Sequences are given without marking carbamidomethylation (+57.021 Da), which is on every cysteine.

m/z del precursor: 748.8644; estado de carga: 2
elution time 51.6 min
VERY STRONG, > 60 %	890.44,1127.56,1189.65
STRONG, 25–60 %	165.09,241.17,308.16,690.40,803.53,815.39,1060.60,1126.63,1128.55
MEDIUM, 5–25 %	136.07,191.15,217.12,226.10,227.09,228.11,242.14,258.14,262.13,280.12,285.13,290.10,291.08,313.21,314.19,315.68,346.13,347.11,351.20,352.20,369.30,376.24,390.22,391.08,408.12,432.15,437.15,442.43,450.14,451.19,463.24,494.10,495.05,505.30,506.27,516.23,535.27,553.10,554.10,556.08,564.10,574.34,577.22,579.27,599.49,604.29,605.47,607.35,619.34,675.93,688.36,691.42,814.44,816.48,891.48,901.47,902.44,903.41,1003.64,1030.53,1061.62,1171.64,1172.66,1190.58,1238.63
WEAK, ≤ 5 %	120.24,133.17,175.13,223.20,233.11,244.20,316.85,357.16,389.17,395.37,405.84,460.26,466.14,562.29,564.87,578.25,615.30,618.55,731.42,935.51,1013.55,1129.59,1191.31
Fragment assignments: {"463.24": "y5", "577.22": "y6 +N", "690.40": "y7 +L", "803.53": "y8 +I", "890.44": "y9 +S", "1003.64": "y10 +L", "1060.60": "y11 +G", "1189.65": "y12 +E", "308.16": "b2 +FC", "437.15": "b3 +E", "494.10": "b4 +G", "607.35": "b5 +L", "1171.64": "y12-H2O", "290.10": "b2-H2O", "902.44": "b8-H2O", "280.12": "a2", "466.14": "a4", "579.27": "a5", "578.25": "y6 iso1", "691.42": "y7 iso1", "891.48": "y9 iso1", "903.41": "b8-H2O iso1", "1061.62": "y11 iso1"}
Match: FCEGLSILNRGSSG (confidence 99%)
Modifications: only the fixed ones
Elemental formula: C62H101N19O22S
Monoisotopic mass: 1495.7089 Da
Mass error: +3.6 ppm
Share of listed intensity explained: 38%
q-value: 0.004
Termini: one end was not made by the enzyme
Residues whose order the peaks leave open: F1-C2, R10-G14

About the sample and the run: The sample material stems from Sus scrofa domesticus. Enzyme used for proteolysis: trypsin. Fragmentation: HCD. Fragment masses are of low resolution, good to about 0.5 m/z.